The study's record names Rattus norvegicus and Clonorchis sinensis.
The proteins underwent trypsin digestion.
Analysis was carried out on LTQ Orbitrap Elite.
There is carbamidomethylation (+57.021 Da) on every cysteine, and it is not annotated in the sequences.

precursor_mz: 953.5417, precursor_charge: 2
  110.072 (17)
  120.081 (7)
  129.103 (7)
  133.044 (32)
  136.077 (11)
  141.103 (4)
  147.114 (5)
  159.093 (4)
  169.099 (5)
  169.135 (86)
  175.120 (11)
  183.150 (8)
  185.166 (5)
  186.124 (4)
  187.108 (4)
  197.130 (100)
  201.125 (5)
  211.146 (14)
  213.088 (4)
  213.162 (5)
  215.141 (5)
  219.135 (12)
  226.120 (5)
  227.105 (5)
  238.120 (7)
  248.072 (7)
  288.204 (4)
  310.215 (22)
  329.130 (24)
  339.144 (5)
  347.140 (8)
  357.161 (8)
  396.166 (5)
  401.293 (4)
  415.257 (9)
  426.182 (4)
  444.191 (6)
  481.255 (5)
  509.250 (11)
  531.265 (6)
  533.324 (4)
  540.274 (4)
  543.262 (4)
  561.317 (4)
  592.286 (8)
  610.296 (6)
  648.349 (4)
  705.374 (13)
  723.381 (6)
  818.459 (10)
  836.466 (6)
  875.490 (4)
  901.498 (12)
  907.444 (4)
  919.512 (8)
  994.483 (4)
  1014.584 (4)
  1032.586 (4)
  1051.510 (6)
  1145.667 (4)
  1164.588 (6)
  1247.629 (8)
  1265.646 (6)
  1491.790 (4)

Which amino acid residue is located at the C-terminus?
Serine, S.

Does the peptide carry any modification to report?
None to report.

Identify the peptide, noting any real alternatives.
VSCPVIGGHSGITILPVIS
Assignment confidence: 0.99

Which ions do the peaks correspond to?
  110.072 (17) [immonium H]
  120.081 (7) [unknown]
  129.103 (7) [unknown]
  133.044 (32) [immonium C(cam)]
  136.077 (11) [unknown]
  141.103 (4) [unknown]
  147.114 (5) [unknown]
  159.093 (4) [unknown]
  169.099 (5) [b2-H2O]
  169.135 (86) [unknown]
  175.120 (11) [unknown]
  183.150 (8) [unknown]
  185.166 (5) [unknown]
  186.124 (4) [unknown]
  187.108 (4) [b2]
  197.130 (100) [unknown]
  201.125 (5) [y2-H2O]
  211.146 (14) [unknown]
  213.088 (4) [unknown]
  213.162 (5) [unknown]
  215.141 (5) [unknown]
  219.135 (12) [y2]
  226.120 (5) [unknown]
  227.105 (5) [unknown]
  238.120 (7) [unknown]
  248.072 (7) [unknown]
  288.204 (4) [unknown]
  310.215 (22) [internal PVI]
  329.130 (24) [b3-H2O]
  339.144 (5) [internal GGHS]
  347.140 (8) [b3]
  357.161 (8) [internal CPV]
  396.166 (5) [unknown]
  401.293 (4) [unknown]
  415.257 (9) [y4]
  426.182 (4) [b4-H2O]
  444.191 (6) [b4]
  481.255 (5) [unknown]
  509.250 (11) [unknown]
  531.265 (6) [unknown]
  533.324 (4) [unknown]
  540.274 (4) [unknown]
  543.262 (4) [b5]
  561.317 (4) [internal PVIGGH]
  592.286 (8) [unknown]
  610.296 (6) [unknown]
  648.349 (4) [unknown]
  705.374 (13) [unknown]
  723.381 (6) [unknown]
  818.459 (10) [unknown]
  836.466 (6) [unknown]
  875.490 (4) [unknown]
  901.498 (12) [unknown]
  907.444 (4) [b9]
  919.512 (8) [unknown]
  994.483 (4) [b10]
  1014.584 (4) [unknown]
  1032.586 (4) [unknown]
  1051.510 (6) [b11]
  1145.667 (4) [unknown]
  1164.588 (6) [b12]
  1247.629 (8) [b13-H2O]
  1265.646 (6) [b13]
  1491.790 (4) [b15]

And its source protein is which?
Malate dehydrogenase (CSKR_103326, A0A8T1MUI6, Clonorchis sinensis), residues 193 to 211; it is shared, with other genes numbering 2.

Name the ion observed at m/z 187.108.
Ion b2 is the peak at m/z 187.108: the first 2 residues (VS), charge 1+.

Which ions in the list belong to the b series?
b2, b3, b4, b5, b9, b10, b11, b12, b13 and b15.

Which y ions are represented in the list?
y2 and y4.